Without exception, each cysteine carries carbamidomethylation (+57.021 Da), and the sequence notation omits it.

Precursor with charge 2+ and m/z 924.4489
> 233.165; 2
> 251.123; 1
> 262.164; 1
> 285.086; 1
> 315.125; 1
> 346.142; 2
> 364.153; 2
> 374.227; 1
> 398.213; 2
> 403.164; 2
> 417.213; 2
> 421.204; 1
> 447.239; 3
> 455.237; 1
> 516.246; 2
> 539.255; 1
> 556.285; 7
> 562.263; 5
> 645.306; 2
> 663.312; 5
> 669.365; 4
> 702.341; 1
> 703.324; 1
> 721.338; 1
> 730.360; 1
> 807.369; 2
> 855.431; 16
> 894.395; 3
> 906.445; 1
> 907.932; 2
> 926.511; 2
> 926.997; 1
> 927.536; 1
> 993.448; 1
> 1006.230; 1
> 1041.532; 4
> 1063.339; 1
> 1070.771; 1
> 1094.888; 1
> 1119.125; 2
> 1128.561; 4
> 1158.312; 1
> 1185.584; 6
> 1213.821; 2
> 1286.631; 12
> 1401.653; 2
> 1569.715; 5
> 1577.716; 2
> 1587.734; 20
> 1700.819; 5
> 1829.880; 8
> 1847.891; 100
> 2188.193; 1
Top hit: FLWDTGSSVGEITGHNK
Certainty: 99%
Mods: none
Elemental formula: C82H122N22O27
Cleavages seen: 13 of 16
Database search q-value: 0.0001
Taxon: Mus musculus
Precursor neutral mass: 1846.883 Da
Order taken from the database: L2-W3, G10-E11, N16-K17
Peak annotations: 233.17 = a2 | 398.21 = y3 | 447.24 = b3 | 455.24 = y4 | 516.25 = internal-LWDT | 539.26 = y5-NH3 | 556.29 = y5 | 562.26 = b4 | 645.31 = b5-H2O | 663.31 = b5 | 669.37 = y6 | 807.37 = b7 | 855.43 = y8 | 894.40 = b8 | 1041.53 = y10 | 1128.56 = y11 | 1185.58 = y12 | 1286.63 = y13 | 1401.65 = y14 | 1569.72 = b15-H2O | 1587.73 = b15 | 1700.82 = y16 | 1847.89 = precursor

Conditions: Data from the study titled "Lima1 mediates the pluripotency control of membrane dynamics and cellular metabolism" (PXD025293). Material from Mus musculus was analysed. Recorded for this sample: treatment: proximity-dependent biotinylation of Lima1 interactors; extract: anti-biotin antibody enrichment of biotinylated peptides. The peptides come from proteins digested with trypsin. Measured on timsTOF Pro. Charge deconvolution was applied to those fragments whose charge was readable.